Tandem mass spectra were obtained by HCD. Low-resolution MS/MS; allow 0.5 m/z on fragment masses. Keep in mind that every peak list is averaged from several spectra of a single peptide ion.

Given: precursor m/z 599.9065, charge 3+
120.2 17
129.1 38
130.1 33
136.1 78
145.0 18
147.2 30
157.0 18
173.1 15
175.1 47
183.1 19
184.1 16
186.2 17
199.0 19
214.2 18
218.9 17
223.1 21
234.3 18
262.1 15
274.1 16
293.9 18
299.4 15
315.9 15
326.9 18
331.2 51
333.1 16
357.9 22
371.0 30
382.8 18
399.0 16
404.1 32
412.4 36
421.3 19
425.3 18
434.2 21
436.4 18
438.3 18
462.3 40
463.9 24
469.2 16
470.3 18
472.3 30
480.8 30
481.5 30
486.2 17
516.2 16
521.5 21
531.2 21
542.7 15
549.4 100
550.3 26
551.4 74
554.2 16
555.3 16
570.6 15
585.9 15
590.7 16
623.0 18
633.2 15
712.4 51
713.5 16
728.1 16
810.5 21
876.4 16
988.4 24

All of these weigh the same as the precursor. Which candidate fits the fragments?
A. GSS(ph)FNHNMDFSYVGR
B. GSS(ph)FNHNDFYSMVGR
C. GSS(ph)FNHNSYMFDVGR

Answer: B
Counting the matched b and y ions gives 5 for A, 8 for B and 5 for C.

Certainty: probable, 85%
Other contenders: GS(ph)SFNHNDFYSMVGR (unlikely, 15%)
Peak annotations (top candidate):
- immonium F, 120.2
- immonium Y, 136.1
- b2, 145.0
- y1, 175.1
- y2-H2O or b3-H3PO4, 214.2
- y3, 331.2
- b7++, 412.4
- b8-H3PO4++ or y7-H2O++, 421.3
- y4, 462.3
- b8++, 470.3
- y5, 549.4
- y5 isotope, 550.3
- y6, 712.4
- y6 isotope, 713.5
- b9-H3PO4, 988.4